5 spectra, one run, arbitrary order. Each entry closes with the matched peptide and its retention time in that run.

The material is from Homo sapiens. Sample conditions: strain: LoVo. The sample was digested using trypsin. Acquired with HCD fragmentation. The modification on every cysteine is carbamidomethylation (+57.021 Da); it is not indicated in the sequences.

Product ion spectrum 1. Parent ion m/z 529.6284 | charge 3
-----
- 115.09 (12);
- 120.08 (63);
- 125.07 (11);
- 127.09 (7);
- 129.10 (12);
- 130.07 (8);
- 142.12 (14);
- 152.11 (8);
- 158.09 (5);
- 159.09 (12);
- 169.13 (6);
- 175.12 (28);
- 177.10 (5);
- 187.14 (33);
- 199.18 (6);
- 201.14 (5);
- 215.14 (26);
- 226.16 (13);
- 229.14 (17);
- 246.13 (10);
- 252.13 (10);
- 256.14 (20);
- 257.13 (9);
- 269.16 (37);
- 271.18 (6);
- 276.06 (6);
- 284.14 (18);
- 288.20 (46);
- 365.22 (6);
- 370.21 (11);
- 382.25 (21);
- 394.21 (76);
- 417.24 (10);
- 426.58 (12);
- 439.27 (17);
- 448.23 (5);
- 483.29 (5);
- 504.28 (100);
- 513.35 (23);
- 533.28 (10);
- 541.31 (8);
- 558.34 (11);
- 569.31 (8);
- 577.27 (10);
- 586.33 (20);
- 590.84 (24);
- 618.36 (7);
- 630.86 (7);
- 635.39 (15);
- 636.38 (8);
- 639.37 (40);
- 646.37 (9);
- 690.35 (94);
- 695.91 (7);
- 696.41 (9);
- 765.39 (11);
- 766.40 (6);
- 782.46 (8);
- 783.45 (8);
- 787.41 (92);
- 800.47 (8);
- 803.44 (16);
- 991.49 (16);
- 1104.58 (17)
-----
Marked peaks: 120.08 imm F, 129.10 a1, 158.09 y1-17, 159.09 imm W, 175.12 y1, 226.16 internal PK, 256.14 internal PW-28, 271.18 y2-17, 284.14 internal PW, 288.20 y2, 394.21 y6^2, 417.24 y3, 483.29 b4, 504.28 y4, 635.39 b6-18, 636.38 b6-17, 690.35 y5, 782.46 b7-18, 787.41 y6, 800.47 b7, 991.49 y8, 1104.58 y9
Best match: (carb)-LTPKIGFPWSEIR
Confidence: near certain
Elution time: 232.4 minutes

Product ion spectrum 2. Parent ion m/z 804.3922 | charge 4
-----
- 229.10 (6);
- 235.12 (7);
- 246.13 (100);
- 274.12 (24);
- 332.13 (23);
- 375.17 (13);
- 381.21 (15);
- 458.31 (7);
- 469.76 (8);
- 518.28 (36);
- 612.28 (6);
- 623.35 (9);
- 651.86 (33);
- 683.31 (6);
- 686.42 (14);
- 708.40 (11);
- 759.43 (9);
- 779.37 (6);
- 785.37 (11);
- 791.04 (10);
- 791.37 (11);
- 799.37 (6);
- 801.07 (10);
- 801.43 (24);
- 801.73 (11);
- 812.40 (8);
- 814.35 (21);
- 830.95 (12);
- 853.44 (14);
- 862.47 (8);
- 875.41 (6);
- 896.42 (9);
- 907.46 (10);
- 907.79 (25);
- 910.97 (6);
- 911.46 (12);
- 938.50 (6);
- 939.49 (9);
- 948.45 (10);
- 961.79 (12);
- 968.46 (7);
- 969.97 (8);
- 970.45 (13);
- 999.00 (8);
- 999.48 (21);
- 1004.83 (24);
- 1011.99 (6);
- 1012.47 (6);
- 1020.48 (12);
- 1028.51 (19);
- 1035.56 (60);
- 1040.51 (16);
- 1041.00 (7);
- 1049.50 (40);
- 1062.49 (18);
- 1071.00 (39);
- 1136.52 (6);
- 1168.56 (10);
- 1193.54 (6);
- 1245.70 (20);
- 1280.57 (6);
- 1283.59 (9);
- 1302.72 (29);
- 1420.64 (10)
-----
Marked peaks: 235.12 internal PH, 332.13 b3, 458.31 y4, 469.76 y8^2, 518.28 y9^2, 612.28 internal EYYR, 623.35 y11^2, 651.86 y12^2, 686.42 y6, 708.40 y13^2, 801.07 y25^3, 801.43 y7, 814.35 b6, 830.95 y16^2, 907.46 y27^3, 907.79 y27^3 iso1, 910.97 y17^2, 938.50 y8, 939.49 y18^2, 1004.83 y29^3, 1028.51 y30^3, 1035.56 y9, 1136.52 b10, 1193.54 b11, 1245.70 y11, 1280.57 b12, 1302.72 y12
Best match: MAEYYRPGPAGSGGCGSTIGPLPHDVEVAIR
Confidence: near certain
Elution time: 178.4 minutes

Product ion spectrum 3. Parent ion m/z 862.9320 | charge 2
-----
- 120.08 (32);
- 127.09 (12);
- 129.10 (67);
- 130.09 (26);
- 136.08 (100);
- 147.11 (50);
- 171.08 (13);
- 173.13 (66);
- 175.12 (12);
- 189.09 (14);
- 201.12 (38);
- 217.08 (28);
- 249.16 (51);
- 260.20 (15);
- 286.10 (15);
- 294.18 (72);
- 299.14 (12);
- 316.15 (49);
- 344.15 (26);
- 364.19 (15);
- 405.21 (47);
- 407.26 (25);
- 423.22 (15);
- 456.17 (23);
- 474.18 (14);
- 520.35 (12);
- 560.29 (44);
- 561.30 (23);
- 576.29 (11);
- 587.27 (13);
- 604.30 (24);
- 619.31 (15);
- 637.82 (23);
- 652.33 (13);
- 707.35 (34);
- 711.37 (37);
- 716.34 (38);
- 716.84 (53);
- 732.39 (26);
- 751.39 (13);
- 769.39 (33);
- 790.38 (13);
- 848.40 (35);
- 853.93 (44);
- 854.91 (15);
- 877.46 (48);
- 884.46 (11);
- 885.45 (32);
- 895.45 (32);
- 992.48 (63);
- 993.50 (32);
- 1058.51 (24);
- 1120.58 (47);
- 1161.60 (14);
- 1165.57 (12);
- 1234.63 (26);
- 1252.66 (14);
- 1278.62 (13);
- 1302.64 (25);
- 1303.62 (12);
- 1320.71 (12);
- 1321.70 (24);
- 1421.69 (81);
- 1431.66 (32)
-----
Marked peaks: 120.08 imm F, 129.10 y1-18, 130.09 y1-17, 147.11 y1, 171.08 b2-18, 173.13 internal SL-28, 189.09 b2, 201.12 internal SL, 217.08 internal TD, 286.10 b3-18, 294.18 y2, 405.21 y3-18, 423.22 y3, 474.18 b5-18, 560.29 y4, 587.27 b6-18, 707.35 y5, 711.37 y12^2, 716.34 b13^2, 716.84 b13^2 iso1, 848.40 b8, 853.93 parent-18^2, 877.46 y7, 992.48 y8, 1120.58 y9, 1165.57 b11, 1302.64 b12, 1320.71 y11, 1431.66 b13
Best match: STDTSLKDGLFHEFK
Confidence: near certain
Elution time: 126.8 minutes

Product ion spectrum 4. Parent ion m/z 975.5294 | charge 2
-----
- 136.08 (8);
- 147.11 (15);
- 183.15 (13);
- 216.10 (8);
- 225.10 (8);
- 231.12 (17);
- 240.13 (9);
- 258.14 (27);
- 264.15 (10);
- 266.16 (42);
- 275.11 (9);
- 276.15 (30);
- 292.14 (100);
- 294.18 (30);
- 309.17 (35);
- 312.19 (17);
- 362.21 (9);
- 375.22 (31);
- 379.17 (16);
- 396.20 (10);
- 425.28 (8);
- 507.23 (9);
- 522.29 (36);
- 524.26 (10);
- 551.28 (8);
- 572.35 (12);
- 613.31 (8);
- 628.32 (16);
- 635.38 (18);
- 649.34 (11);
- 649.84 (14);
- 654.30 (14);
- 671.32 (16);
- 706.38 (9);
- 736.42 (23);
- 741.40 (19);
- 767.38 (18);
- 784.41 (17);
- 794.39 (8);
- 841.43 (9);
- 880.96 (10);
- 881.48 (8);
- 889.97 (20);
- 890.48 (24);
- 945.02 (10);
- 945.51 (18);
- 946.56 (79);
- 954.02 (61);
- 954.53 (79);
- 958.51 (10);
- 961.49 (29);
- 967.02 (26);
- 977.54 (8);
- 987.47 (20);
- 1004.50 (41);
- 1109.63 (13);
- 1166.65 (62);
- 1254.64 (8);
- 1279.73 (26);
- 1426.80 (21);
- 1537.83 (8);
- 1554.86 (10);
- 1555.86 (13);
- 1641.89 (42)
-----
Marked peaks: 136.08 imm Y, 147.11 y1, 216.10 internal SQ, 225.10 internal HS, 258.14 y2-18, 276.15 y2, 292.14 b2-17, 294.18 internal PIT-18, 309.17 b2, 312.19 internal PIT, 362.21 internal TLF, 375.22 y3, 379.17 b3-17, 396.20 b3, 425.28 internal PITL, 507.23 b4-17, 522.29 y4, 524.26 b4, 551.28 b9^2, 572.35 internal PITLF, 635.38 y5, 649.34 b11-18^2, 649.84 b11-18^2 iso1, 654.30 b5-17, 671.32 b5, 706.38 b12-17^2, 736.42 y6, 767.38 b6-17, 784.41 b6, 841.43 b7, 880.96 y15-18^2, 889.97 y15^2, 890.48 y15^2 iso1, 946.56 y8, 967.02 parent-17^2, 987.47 b8-17, 1004.50 b8, 1109.63 y9, 1166.65 y10, 1279.73 y11, 1426.80 y12, 1537.83 y13-17, 1554.86 y13, 1555.86 y13 iso1, 1641.89 y14
Best match: (carb)-KHSQFIGYPITLFVEK
Confidence: near certain
Elution time: 227.1 minutes

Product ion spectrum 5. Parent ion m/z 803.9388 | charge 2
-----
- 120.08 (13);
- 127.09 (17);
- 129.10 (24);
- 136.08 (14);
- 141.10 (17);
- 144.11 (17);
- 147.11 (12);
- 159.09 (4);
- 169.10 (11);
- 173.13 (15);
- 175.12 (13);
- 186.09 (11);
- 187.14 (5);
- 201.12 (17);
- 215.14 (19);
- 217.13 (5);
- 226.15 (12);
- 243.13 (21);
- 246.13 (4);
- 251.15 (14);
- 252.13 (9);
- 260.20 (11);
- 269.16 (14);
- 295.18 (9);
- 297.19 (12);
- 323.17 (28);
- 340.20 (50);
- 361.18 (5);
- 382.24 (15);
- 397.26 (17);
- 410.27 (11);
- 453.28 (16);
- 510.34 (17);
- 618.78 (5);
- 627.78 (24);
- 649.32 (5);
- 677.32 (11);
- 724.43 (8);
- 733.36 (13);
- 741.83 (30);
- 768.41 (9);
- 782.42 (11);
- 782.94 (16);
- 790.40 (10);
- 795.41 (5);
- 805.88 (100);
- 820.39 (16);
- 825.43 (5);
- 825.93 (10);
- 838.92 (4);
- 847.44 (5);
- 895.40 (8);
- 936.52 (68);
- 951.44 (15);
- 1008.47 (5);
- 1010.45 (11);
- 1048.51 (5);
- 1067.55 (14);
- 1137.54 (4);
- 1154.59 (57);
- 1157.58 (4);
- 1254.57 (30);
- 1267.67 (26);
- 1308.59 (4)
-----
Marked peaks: 129.10 y1-18, 147.11 y1, 260.20 y2, 323.17 b3-17, 340.20 b3, 397.26 y3, 453.28 b4, 510.34 y4, 677.32 internal PDVDLH, 724.43 y6, 768.41 b7, 795.41 parent-17^2, 936.52 y8, 1067.55 y9, 1154.59 y10, 1267.67 y11
Best match: (carb)-APKISMPDVDLHLK
Confidence: near certain
Elution time: 179.6 minutes